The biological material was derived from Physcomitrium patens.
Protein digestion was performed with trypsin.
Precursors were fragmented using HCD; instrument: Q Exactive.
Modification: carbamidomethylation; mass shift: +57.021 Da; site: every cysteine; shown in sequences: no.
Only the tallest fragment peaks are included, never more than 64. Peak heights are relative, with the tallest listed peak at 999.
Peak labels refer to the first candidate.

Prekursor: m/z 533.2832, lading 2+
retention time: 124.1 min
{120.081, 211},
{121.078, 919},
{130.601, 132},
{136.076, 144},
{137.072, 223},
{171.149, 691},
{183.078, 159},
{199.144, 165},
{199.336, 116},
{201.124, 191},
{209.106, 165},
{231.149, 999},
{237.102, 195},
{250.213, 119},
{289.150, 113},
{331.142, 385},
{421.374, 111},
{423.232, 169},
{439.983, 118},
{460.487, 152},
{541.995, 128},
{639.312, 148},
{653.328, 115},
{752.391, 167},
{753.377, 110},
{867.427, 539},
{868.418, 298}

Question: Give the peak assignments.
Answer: 423.232 y3 +TFR, 639.312 y5 +TD, 752.391 y6 +I, 867.427 y7 +D, 199.144 b2 +VV, 171.149 a2, 120.081 imm. F

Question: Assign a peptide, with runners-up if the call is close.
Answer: VVDITDTFR, 0.99

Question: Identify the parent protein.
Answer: TCTP domain-containing protein (LOC112273942, A9RT49), residues 69 to 77.

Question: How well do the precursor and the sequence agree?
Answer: Theory gives m/z 533.2824; the error is then +1.5 ppm.

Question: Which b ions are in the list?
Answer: b2.

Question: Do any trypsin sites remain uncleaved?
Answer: No.